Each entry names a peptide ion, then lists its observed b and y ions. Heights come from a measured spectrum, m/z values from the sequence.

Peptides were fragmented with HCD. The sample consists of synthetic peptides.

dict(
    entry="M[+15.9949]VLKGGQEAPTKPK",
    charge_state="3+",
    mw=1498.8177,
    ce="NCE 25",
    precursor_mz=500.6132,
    data=[(147.11, 0.99, "y1"), (244.17, 7.43, "y2"), (247.11, 13.54, "b2"), (285.68, 30.81, "y5^2+"), (321.20, 11.70, "y6^2+"), (360.20, 5.39, "b3"), (365.70, 5.35, "b7^2+"), (372.26, 1.37, "y3"), (385.72, 1.38, "y7^2+"), (430.22, 44.04, "b8^2+"), (449.75, 0.77, "y8^2+"), (465.74, 35.91, "b9^2+"), (473.31, 2.90, "y4"), (478.26, 0.38, "y9^2+"), (488.29, 0.82, "b4"), (506.77, 4.57, "y10^2+"), (514.27, 0.50, "b10^2+"), (545.31, 0.40, "b5"), (570.36, 100.00, "y5"), (570.82, 6.96, "y11^2+"), (602.33, 0.92, "b6"), (627.36, 43.92, "y12^2+"), (628.84, 0.56, "b12^2+"), (641.40, 12.54, "y6"), (676.90, 8.09, "y13^2+"), (730.39, 5.29, "b7"), (770.44, 5.86, "y7"), (859.43, 11.48, "b8"), (930.47, 7.17, "b9"), (1012.54, 0.92, "y10"), (1128.57, 0.57, "b11")]
)

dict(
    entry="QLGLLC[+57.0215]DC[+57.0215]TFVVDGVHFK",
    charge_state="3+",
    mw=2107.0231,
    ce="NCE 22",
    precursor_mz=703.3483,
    data=[(147.11, 5.27, "y1"), (242.15, 21.72, "b2"), (401.22, 6.11, "y7^2+"), (431.24, 4.30, "y3"), (574.81, 5.10, "y10^2+"), (587.33, 6.16, "y5"), (685.37, 8.34, "b6"), (702.36, 23.51, "y6"), (712.34, 16.33, "y12^2+"), (792.35, 100.00, "y13^2+"), (801.43, 26.59, "y7"), (848.89, 98.54, "y14^2+"), (900.49, 16.30, "y8"), (905.44, 5.55, "y15^2+"), (933.95, 66.75, "y16^2+")]
)

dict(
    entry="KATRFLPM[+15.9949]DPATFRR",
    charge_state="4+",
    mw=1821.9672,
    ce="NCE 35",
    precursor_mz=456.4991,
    data=[(153.10, 0.43, "b4^3+"), (175.12, 6.60, "y1"), (200.14, 0.31, "b2"), (229.15, 0.25, "b4^2+"), (239.65, 0.52, "y3^2+"), (249.81, 0.25, "y6^3+"), (290.17, 0.65, "y4^2+"), (302.68, 0.44, "b5^2+"), (325.69, 1.01, "y5^2+"), (331.22, 0.28, "y2"), (359.22, 1.29, "b6^2+"), (369.52, 1.85, "y9^3+"), (374.22, 100.00, "y6^2+"), (407.75, 0.68, "b7^2+"), (431.73, 1.84, "y7^2+"), (457.29, 0.59, "b4"), (478.29, 0.60, "y3"), (505.25, 1.13, "y8^2+"), (508.27, 0.80, "y12^3+"), (538.78, 1.51, "b9^2+"), (541.95, 2.05, "y13^3+"), (553.77, 4.02, "y9^2+"), (565.63, 9.47, "y14^3+"), (579.34, 1.74, "y4"), (604.36, 0.59, "b5"), (650.37, 1.24, "y5"), (683.85, 0.26, "y11^2+"), (717.44, 2.14, "b6"), (747.43, 1.77, "y6")]
)

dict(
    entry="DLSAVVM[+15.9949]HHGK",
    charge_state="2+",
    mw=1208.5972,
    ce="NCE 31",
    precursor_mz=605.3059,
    data=[(147.11, 22.29, "y1"), (204.13, 35.01, "y2"), (229.12, 64.11, "b2"), (316.15, 28.49, "b3"), (341.19, 25.73, "y3"), (362.68, 5.03, "y6^2+"), (387.19, 30.47, "b4"), (412.22, 16.66, "y7^2+"), (447.73, 22.72, "y8^2+"), (478.25, 18.74, "y4"), (486.26, 22.05, "b5"), (491.25, 100.00, "y9^2+"), (532.25, 6.45, "b10^2+"), (547.79, 20.98, "y10^2+"), (625.29, 36.57, "y5"), (724.36, 79.79, "y6"), (823.42, 47.07, "y7"), (894.46, 28.20, "y8"), (981.49, 56.98, "y9")]
)